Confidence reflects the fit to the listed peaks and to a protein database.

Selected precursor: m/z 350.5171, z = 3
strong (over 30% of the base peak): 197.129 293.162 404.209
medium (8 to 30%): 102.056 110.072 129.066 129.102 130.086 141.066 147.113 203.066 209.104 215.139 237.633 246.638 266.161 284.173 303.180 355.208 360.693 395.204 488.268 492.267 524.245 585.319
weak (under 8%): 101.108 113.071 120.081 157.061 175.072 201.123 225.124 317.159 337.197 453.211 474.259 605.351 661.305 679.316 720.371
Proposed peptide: ELSDLHAHK (secure, 99%)
Molecular formula: C45H72N14O15; Share of listed intensity explained: 61%; From protein: Hemoglobin subunit alpha (HBA, P01966); Residues: 83-91; Taxon: Bos taurus; Specificity: one end was not made by the enzyme
Ions assigned: 147.11 is y1; 284.17 is y2; 355.21 is y3; 492.27 is y4; 246.64 is y4(2+); 605.35 is y5; 303.18 is y5(2+); 720.37 is y6; 360.69 is y6(2+); 404.21 is y7(2+); 129.10 is y1-18; 130.09 is y1-17; 266.16 is y2-18; 337.20 is y3-18; 474.26 is y4-18; 395.20 is y7-18(2+); 225.12 is b2-18; 102.06 is a1; 215.14 is a2; 175.07 is int SD-28; 201.12 is int LS; 203.07 is int SD; 209.10 is int HA; 453.21 is int SDLH; 101.11 is Imm-K; 110.07 is Imm-H

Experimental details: Derived from Mus musculus. The proteins had been digested by trypsin. Note that the instrument was Q Exactive.